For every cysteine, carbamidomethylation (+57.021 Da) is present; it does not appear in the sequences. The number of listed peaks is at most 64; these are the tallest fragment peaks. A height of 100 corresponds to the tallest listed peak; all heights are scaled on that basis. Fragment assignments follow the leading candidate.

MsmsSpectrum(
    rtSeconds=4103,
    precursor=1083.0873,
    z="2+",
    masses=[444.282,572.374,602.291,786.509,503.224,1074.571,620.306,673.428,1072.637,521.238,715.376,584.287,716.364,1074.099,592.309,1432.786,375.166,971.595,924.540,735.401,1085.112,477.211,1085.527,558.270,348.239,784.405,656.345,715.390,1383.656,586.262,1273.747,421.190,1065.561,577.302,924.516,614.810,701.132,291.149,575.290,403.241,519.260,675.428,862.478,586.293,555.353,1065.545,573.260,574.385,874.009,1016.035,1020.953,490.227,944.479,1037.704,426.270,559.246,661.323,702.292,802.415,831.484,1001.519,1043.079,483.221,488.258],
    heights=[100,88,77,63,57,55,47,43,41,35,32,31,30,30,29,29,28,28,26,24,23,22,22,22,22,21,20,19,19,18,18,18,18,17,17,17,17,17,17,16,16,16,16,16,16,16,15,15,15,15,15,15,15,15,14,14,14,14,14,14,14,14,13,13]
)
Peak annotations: y4 (444.282) | y5 +K (572.374) | y6 +T (673.428) | y7 +L (786.509) | y9 +GQ (971.595) | y10 +T (1072.637) | y13 +CSI (1432.786) | b5 (521.238) | b6 +V (620.306) | y4-H2O (426.270) | y5-NH3 (555.353) | b5-H2O (503.224) | b6-H2O (602.291) | b7-H2O (715.376) | b7-NH3 (716.364) | b18-H2O++ (944.479) | b19-NH3++ (1001.519) | a3 (291.149) | a6 (592.309) | precursor-NH3++ (1074.571)
Candidates, best first:
1) FGNTTVICSITGQLTKPSLK - 90%
Molecular formula: C95H161N25O30S
Calculated mass: 2164.1562 Da
Precursor error: +1.8 ppm
Matched intensity: 51%
Neutral mass: 2164.160 Da

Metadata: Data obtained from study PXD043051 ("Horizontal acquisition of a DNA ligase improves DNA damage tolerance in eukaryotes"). The sample originates from Adineta vaga. Experimental condition: material: whole animal soluble protein extract. The protease used was trypsin. Spectra were acquired on timsTOF Pro.